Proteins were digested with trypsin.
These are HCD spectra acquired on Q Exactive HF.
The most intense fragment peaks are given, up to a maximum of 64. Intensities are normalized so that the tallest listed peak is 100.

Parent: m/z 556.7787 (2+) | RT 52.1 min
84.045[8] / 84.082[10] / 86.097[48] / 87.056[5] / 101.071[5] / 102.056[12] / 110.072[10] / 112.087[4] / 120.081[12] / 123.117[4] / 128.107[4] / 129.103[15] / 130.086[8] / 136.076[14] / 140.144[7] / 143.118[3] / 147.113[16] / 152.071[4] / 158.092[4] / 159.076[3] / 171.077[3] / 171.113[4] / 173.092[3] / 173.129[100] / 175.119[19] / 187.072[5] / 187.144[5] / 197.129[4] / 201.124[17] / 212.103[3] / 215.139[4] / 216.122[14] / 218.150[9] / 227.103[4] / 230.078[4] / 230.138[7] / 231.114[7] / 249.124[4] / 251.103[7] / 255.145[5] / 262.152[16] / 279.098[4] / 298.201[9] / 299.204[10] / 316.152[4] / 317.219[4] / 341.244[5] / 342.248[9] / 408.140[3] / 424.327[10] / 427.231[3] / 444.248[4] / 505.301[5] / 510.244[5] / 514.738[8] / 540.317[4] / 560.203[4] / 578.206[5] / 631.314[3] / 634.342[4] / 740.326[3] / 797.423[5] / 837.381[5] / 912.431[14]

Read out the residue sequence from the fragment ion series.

Charge 2+ and m/z 556.7787 put the neutral mass of the precursor at 1111.543 Da.

y series, read from the C-terminus, starting from water plus a proton (19.018):
y1 147.113: +128.095 = K
y2 218.150: +71.037 = A
y3 317.219: +99.069 = V
y5 505.301: +188.082 = a gap, perhaps S + T
y6 634.342: +129.041 = E
y8 912.431: +278.089 = a gap, perhaps D + Y, or F + M, or M + M(+15.99)
MH+ - last y ion: 200.12 = a gap, perhaps L/I + S, or T + V

The b ions, taken from the N-terminus, build up from a proton (1.007):
b2 201.124: +200.117 = a gap, perhaps L/I + S, or T + V
b3 316.152: +115.028 = D

Between the cleavages of b 316.152 and y 634.342, by the precursor mass: 163.06 = Y

Sequence with mass gaps: <gap 200.117>DYE<gap 188.082>VAK.

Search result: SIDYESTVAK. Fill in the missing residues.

SI accounts for the 200.117 gap (calc. 200.116).
ST accounts for the 188.082 gap (calc. 188.080).
The peptide's calculated mass is 1111.540 Da.

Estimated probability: 99%
Identified fragments: y1 +K = 147.113 | y2 +A = 218.150 | y3 +V = 317.219 | y5 +ST = 505.301 | y6 +E = 634.342 | y8 +DY = 912.431 | b2 +SI = 201.124 | b3 +D = 316.152 | y1-H2O = 129.103 | y1-NH3 = 130.086 | a2 = 173.129 | internal VA-CO = 143.118 | internal VA = 171.113 | internal DY-CO = 251.103 | internal DY = 279.098 | internal DYE = 408.140 | imm. E-H2O = 84.045 | imm. K-NH3 = 84.082 | imm. L/I = 86.097 | imm. E = 102.056 | imm. Y = 136.076